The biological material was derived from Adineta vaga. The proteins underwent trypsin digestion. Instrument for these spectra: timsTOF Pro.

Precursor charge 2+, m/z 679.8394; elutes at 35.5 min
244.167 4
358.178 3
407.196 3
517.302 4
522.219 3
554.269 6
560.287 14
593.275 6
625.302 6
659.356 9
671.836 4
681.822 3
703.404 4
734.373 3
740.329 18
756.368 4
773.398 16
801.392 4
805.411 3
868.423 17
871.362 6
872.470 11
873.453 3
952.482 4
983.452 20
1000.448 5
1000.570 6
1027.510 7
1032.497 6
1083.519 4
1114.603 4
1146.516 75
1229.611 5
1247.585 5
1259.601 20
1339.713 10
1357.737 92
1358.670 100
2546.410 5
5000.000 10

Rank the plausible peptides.
- VIYDKDAFMEK: 0.99

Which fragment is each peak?
407.196 y(3), 554.269 y(4), 625.302 y(5), 740.329 y(6), 868.423 y(7), 983.452 y(8), 1146.516 y(9), 1259.601 y(10), 734.373 b(6), 805.411 b(7), 952.482 b(8), 1083.519 b(9), 1358.670 prec, 522.219 YDKD internal
Likely also present: KDNPSLSVADIAK, charge 2, m/z 679.37; its peaks: 517.302 y(5), 703.404 y(7), 1000.570 y(10), 1027.510 b(10)